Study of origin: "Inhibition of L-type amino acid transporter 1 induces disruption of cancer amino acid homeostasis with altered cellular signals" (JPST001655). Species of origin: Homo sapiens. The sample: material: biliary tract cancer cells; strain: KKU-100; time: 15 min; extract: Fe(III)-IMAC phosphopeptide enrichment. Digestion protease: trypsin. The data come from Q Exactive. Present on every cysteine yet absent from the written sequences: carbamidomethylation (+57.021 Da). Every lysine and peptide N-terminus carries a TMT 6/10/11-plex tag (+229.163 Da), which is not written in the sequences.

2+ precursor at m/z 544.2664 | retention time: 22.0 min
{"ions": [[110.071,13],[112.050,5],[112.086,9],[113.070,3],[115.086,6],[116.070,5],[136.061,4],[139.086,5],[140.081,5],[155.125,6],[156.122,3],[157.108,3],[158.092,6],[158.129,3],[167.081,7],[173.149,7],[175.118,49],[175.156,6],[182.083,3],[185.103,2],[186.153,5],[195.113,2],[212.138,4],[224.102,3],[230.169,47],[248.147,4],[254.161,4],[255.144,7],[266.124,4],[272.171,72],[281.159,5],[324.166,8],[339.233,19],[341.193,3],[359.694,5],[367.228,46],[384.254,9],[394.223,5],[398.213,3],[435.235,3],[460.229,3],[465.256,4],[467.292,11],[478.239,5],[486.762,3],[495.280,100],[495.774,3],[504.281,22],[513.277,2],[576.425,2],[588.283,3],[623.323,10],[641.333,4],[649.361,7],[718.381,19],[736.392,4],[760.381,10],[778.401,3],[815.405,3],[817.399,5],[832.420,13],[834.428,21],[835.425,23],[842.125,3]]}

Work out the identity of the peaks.
175.118 y1, 272.171 y2, 367.228 b1, 649.361 b4, 157.108 y1-H2O, 158.092 y1-NH3, 254.161 y2-H2O, 255.144 y2-NH3, 341.193 y3-H3PO4, 398.213 y4-H3PO4, 623.323 y6-H3PO4, 718.381 b5-H3PO4, 359.694 b5-H3PO4(2+), 339.233 a1, 467.292 a2, 110.071 imm. H, 112.086 imm. R-NH3, 230.169 tag ion

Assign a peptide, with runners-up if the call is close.
HQPGS[+79.9663]PR (99%)

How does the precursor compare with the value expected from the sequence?
Since the calculated m/z is 544.2660, the error works out to +0.7 ppm.

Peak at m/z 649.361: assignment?
That's b4 at m/z 649.361, in other words the first 4 residues (HQPG), charge 1+.

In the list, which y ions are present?
y1 and y2.

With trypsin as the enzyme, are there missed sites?
None.